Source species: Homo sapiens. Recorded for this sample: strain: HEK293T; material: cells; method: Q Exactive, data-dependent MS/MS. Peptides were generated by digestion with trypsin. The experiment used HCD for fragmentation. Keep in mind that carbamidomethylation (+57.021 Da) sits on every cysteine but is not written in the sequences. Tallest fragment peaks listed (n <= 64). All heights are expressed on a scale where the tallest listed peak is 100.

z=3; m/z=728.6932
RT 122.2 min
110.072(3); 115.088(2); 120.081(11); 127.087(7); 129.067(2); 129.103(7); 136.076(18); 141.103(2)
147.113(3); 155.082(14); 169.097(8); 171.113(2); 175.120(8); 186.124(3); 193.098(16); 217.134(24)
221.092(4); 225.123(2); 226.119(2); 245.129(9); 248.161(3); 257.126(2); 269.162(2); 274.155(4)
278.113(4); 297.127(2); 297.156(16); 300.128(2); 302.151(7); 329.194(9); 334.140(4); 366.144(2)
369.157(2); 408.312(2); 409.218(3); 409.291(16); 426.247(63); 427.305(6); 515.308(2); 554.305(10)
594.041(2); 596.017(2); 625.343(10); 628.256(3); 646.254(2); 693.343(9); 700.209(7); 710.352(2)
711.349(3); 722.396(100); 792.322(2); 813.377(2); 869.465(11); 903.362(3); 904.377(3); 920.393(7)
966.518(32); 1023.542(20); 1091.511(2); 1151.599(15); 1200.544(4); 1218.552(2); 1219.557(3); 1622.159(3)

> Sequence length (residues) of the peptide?
It contains 24 residues.

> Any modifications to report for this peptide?
No, nothing to report.

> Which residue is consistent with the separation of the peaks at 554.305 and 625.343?
That is a gap of 71.038, so it matches alanine (A) (residue mass 71.037).

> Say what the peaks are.
F immonium: 120.08
GP-28 internal: 127.09
GA internal: 129.07
Y immonium: 136.08
PA-28 internal: 141.10
GP internal: 155.08
PA internal: 169.10
LG internal: 171.11
y1: 175.12
a2: 193.10
PF-28 internal: 217.13
b2: 221.09
QP internal: 226.12
PF internal: 245.13
QQ internal: 257.13
b3: 278.11
PAQ internal: 297.16
GPF internal: 302.15
y3: 329.19
y4-17: 409.22
y4: 426.25
y5: 554.31
y6: 625.34
b9-18: 646.25
y7: 722.40
b10: 792.32
y8: 869.47
b11-17: 903.36
b11: 920.39
y9: 966.52
y10: 1023.54
y12: 1151.60
b15-18: 1200.54
b15: 1218.55
b15 M+1: 1219.56

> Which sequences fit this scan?
  GYGSGGGGAQQLGAGPFPAQPPGR | high

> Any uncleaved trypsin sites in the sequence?
None.

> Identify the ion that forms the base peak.
What appears at m/z 722.396 is y7, namely the last 7 residues (PAQPPGR), charge 1+.

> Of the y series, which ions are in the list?
y1, y3, y4, y5, y6, y7, y8, y9, y10 and y12.